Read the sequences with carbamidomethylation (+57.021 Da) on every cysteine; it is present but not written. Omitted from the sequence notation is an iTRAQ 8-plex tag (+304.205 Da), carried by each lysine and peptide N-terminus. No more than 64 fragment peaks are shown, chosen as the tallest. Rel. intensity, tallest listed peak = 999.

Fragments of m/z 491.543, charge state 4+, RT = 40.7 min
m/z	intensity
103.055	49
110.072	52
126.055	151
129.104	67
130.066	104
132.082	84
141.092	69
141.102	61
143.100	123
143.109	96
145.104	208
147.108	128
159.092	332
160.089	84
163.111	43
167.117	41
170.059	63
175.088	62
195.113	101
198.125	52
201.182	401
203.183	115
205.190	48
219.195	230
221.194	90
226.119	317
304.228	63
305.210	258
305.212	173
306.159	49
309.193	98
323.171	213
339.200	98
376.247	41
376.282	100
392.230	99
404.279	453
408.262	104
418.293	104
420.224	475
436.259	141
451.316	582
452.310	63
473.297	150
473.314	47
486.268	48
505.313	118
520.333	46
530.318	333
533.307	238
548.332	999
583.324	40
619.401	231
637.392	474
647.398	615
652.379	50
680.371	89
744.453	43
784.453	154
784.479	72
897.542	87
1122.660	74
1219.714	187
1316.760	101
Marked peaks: imm(W) = 159.092 | int(PP-28) = 167.117 | int(PP) = 195.113 | int(PQ) = 226.119 | cleaved tag = 305.212 | int(PPQ) = 323.171 | int(PQI) = 339.200 | a(1) = 376.282 | b(1) = 404.279 | int(PPPQ) = 420.224 | y(1) = 451.316 | b(2)-18 = 473.297 | int(PQIF) = 486.268 | a(3) = 520.333 | b(3)-18 = 530.318 | int(PPPQI) = 533.307 | b(3) = 548.332 | int(PPQIF) = 583.324 | a(4) = 619.401 | y(2) = 637.392 | b(4) = 647.398 | int(PPPQIF) = 680.371 | b(5) = 744.453 | y(3) = 784.453 | y(4) = 897.542 | y(6) = 1122.660 | y(7) = 1219.714 | y(8) = 1316.760
Sequences that fit:
1. VSGVPPPQIFWK: confident, 99%
PTMs: only the fixed ones
Molecular formula: C81[13C]14H147N21[15N]2O21
Theoretical neutral mass: 1962.1552 Da
Explained intensity: 65%
Bonds covered: 9 of 11
Source protein: Palladin (Palld, Q9ET54)
Taxon: Mus musculus
Measured neutral mass: 1962.143 Da
Order not shown by the fragments: S2-G3, P7-Q8

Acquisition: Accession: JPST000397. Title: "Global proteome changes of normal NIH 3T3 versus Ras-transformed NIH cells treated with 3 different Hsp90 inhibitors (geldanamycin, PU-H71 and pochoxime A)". The sample material stems from Mus musculus. Sample conditions: material: cultured fibroblast cells; time: 24 h treatment; medium: DMEM with 10% fetal bovine serum; mixed in run: normal NIH-3T3 and Ras-transformed NIH-3T3 cells treated with vehicle (DMSO), geldanamycin, PU-H71 or pochoxime A. Enzyme used for proteolysis: trypsin. MS/MS acquired on TripleTOF 5600.